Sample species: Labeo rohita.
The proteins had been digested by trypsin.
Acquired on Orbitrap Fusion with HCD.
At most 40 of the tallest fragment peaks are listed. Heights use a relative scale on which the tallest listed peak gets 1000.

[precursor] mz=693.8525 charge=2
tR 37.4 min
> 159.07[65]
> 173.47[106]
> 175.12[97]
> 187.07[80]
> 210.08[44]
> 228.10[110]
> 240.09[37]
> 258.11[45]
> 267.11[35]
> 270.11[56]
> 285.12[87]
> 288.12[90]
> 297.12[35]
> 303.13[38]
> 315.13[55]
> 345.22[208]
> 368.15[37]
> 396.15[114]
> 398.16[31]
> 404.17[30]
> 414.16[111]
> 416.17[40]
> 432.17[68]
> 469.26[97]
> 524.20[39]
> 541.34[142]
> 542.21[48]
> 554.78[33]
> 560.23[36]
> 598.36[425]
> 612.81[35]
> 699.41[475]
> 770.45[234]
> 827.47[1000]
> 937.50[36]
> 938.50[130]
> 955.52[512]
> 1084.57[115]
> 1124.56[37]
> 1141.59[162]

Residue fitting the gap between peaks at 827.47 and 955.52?
The interval measures 128.05 and matches glutamine (Q), residue mass 128.06.

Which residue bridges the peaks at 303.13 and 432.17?
Delta = 129.04; match: glutamate (E) (residue mass 129.04).

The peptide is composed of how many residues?
15 residues.

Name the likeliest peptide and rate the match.
GSTGEQGATGPVGLR, 99%

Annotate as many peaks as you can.
* 159.07 = int TG
* 175.12 = y1
* 187.07 = int GE
* 228.10 = b3-18
* 240.09 = int EQ-18
* 258.11 = int EQ
* 270.11 = int TGE-18
* 285.12 = b4-18
* 288.12 = int TGE
* 297.12 = int GEQ-18
* 303.13 = b4
* 315.13 = int GEQ
* 345.22 = y3
* 404.17 = a5
* 414.16 = b5-18
* 416.17 = int TGEQ
* 432.17 = b5
* 469.26 = y10-18^2
* 541.34 = y5
* 542.21 = b6-18
* 560.23 = b6
* 598.36 = y6
* 612.81 = y13-18^2
* 699.41 = y7
* 770.45 = y8
* 827.47 = y9
* 938.50 = y10-17
* 955.52 = y10
* 1084.57 = y11
* 1124.56 = y12-17
* 1141.59 = y12

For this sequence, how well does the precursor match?
+0.4 ppm, based on a calculated m/z of 693.8522.

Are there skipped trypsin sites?
No missed sites.